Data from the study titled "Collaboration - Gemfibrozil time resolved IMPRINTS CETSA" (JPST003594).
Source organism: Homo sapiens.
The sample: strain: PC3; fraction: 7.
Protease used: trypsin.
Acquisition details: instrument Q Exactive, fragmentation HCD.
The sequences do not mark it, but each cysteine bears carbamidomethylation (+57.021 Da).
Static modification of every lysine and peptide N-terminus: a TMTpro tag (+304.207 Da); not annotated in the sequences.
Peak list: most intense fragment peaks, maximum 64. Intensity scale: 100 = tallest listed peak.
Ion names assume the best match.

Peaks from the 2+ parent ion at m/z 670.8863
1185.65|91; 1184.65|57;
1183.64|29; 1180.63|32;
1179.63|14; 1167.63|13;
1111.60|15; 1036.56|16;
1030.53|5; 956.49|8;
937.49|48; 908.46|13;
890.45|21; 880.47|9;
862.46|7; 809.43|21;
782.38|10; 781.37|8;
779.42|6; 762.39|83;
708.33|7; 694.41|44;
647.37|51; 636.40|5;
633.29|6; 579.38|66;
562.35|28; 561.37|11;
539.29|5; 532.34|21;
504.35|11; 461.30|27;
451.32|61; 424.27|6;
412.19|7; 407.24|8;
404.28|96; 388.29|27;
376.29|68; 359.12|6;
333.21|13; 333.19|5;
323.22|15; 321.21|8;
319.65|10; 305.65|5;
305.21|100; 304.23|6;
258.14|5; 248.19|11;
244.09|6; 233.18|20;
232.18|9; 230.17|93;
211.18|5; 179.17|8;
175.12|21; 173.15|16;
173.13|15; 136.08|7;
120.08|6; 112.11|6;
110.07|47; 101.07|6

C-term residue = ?
Lysine (K)

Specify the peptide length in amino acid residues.
The peptide has 7 residues.

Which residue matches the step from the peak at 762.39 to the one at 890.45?
The spacing comes out at 128.06. That corresponds to glutamine (Q), residue mass 128.06.

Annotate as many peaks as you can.
451.32 = y1 +K, 579.38 = y2 +Q, 694.41 = y3 +D, 809.43 = y4 +D, 880.47 = y5 +A, 937.49 = y6 +G, 404.28 = b1 +V, 461.30 = b2 +G, 532.34 = b3 +A, 647.37 = b4 +D, 762.39 = b5 +D, 890.45 = b6 +Q, 561.37 = y2-H2O, 562.35 = y2-NH3, 862.46 = y5-H2O, 376.29 = a1, 504.35 = a3, 244.09 = int DQ, 359.12 = int DDQ, 101.07 = immonium Q, 305.21 = cleaved tag

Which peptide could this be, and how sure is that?
VGADDQK
Probability correct: 99%

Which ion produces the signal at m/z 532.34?
m/z 532.34 is assigned as b3, that is, the first 3 residues (VGA), charge 1+.

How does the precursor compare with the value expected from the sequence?
The mass error is -0.9 ppm, as the calculated m/z is 670.8869.

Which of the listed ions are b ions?
b1, b2, b3, b4, b5 and b6.